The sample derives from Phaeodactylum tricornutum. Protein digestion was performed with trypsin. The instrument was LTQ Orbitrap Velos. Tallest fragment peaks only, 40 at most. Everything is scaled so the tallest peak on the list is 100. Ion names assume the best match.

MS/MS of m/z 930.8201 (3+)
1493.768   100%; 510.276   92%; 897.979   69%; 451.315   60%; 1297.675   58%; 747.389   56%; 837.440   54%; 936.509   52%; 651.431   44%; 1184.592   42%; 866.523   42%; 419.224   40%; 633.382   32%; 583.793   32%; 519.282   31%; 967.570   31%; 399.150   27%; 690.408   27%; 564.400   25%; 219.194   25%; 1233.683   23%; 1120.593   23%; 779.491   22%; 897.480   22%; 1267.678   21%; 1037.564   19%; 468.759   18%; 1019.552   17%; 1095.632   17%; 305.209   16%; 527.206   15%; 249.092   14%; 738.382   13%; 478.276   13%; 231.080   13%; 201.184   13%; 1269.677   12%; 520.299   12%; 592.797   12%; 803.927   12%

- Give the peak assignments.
  * 451.315 = y(1)
* 564.400 = y(2)
* 651.431 = y(3)
* 779.491 = y(4)
* 866.523 = y(5)
* 967.570 = y(6)
* 1095.632 = y(7)
* 1267.678 = y(9)
* 1493.768 = y(11)
* 747.389 = y(11)++
* 803.927 = y(12)++
* 520.299 = b(3)
* 633.382 = b(4)
* 690.408 = b(5)
* 837.440 = b(6)
* 936.509 = b(7)
* 1037.564 = b(8)
* 1184.592 = b(9)
* 1297.675 = b(10)
* 738.382 = y(11)-H2O++
* 1019.552 = b(8)-H2O
* 1120.593 = b(9)-CH4SO
* 1233.683 = b(10)-CH4SO
* 1269.677 = a(10)
* 399.150 = internal PEGD
* 527.206 = internal PEGDQ
* 305.209 = intact tag

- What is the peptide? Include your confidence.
  #1 [iTRAQ8plex]-GSALGM[Oxidation]VTM[Oxidation]LPEGDQTSQSLK[iTRAQ8plex] - 0.99